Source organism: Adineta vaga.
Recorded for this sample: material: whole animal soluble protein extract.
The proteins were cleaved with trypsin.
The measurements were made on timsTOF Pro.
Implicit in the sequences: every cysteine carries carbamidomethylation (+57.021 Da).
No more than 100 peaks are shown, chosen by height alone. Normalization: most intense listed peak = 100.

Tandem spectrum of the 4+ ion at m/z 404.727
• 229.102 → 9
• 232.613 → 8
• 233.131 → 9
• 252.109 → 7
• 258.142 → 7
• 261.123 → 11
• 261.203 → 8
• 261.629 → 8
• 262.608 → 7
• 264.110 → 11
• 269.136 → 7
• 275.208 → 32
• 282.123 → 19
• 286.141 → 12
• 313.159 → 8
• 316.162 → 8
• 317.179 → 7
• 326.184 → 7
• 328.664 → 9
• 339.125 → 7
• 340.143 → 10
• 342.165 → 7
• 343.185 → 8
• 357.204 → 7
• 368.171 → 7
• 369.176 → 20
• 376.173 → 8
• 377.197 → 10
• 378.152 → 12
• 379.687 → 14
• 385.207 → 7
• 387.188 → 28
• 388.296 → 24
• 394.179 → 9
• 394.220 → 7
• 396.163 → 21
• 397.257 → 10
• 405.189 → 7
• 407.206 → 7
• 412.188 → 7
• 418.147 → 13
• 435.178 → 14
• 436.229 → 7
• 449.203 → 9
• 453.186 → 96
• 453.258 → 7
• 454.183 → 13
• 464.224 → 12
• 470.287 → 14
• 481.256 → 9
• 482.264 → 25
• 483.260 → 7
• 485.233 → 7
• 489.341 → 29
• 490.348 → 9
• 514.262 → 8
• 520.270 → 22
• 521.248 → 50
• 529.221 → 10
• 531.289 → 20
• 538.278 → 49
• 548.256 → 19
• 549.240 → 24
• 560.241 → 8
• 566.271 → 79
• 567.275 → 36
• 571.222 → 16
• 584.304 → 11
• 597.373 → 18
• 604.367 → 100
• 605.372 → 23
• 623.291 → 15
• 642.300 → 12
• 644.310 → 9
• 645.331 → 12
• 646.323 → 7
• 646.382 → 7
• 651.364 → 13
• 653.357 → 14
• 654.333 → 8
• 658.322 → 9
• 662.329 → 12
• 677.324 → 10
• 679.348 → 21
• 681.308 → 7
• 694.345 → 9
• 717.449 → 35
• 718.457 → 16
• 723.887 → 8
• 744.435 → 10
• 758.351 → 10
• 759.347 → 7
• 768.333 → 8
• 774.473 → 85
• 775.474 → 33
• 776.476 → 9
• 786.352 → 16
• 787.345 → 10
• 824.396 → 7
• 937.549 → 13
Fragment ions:
258.142,b3
264.110,GSH-H2O internal
275.208,y2
282.123,GSH internal
286.141,GLD internal
377.197,b4-H2O
387.188,GLDT internal
388.296,y3
396.163,GSHN internal
449.203,YGLD internal
489.341,y4
490.348,y4 13C
538.278,a6
548.256,b6-H2O
549.240,b6-NH3
566.271,b6
567.275,b6 13C
604.367,y5
605.372,y5 13C
662.329,b7-NH3
679.348,b7
717.449,y6
718.457,y6 13C
774.473,y7
775.474,y7 13C
776.476,y7 13C2
824.396,b8-H2O
937.549,y8
Assignment: LGSHNGLYGLDTIKK
Confidence in the match: near certain, 99%
Mods: none
Formula: C72H118N20O22
Bond coverage: 9 of 14
Measured neutral mass: 1614.879 Da
Stretches of unproven order: L1-S3, H4-G6